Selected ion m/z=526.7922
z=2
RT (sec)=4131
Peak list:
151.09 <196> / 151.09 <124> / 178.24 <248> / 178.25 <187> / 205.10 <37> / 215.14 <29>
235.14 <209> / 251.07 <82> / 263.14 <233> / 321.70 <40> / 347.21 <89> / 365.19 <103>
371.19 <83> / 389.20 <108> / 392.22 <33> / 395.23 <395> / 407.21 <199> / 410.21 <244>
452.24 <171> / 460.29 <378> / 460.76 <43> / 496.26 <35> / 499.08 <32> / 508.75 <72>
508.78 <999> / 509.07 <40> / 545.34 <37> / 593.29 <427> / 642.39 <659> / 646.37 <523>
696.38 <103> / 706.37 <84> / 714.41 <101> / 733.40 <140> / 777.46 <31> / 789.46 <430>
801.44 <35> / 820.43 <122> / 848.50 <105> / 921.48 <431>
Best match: KAFIWSSTL
Confidence in the match: 85%
Other contenders: KAFLWSSTL (prob. 10%)
Mass alone cannot separate the I and L versions.
Modified residues: none; Elemental formula: C51H77N11O13; Intensity explained: 35%; Cleavages seen: 6 of 8; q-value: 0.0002; Order not fixed by the main ion series: K1-F3
Peak identities for the first candidate:
215.14,y2-H2O
347.21,b3
389.20,y4-H2O
407.21,y4
452.24,b8-H2O++
460.29,b4
593.29,y5
646.37,b5
706.37,y6
733.40,b6
820.43,b7
921.48,b8

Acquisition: Sample source (organism): Homo sapiens. Conditions of this sample: material: CD34-enriched hematopoietic progenitor cells from mobilized blood; clinical group: benign (no hematological malignancy); extract: HLA class I peptides (W6/32 immunoaffinity); method: nano-LC-MS/MS, Orbitrap Fusion Lumos, CID, positive. The experiment did not involve protease digestion of the sample. Which fragmentation method? CID.